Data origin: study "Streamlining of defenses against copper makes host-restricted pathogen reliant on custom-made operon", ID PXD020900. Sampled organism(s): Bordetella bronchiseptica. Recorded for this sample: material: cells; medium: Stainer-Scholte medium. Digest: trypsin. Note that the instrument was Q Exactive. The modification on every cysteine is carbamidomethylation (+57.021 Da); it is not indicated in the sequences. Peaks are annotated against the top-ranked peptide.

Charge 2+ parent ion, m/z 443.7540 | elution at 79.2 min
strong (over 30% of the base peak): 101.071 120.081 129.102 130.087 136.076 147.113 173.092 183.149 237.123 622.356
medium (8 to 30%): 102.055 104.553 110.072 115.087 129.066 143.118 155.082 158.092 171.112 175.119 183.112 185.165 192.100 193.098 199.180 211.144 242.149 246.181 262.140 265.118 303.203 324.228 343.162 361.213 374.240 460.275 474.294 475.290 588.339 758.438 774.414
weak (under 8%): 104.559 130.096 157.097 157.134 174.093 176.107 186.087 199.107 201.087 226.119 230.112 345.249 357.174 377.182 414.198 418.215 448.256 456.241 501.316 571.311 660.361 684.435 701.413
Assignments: 101.071 [a2], 129.066 [b2], 129.102 [y1-18], 130.087 [y1-17], 147.113 [y1], 158.092 [a3], 186.087 [b3], 242.149 [int AGL], 246.181 [y2], 343.162 [int QDV], 345.249 [y3], 357.174 [int LQD], 414.198 [int GLQD], 456.241 [int LQDV], 460.275 [y4], 571.311 [y5-17], 588.339 [y5], 701.413 [y6], 758.438 [y7]
Best hit: GAGLQDVVK 0.99
Modifications: none
Formula: C38H67N11O13
Theoretical neutral mass: 885.4920 Da
Mass error: +1.7 ppm
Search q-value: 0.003
Taxon: Bordetella bronchiseptica
Precursor neutral mass: 885.493 Da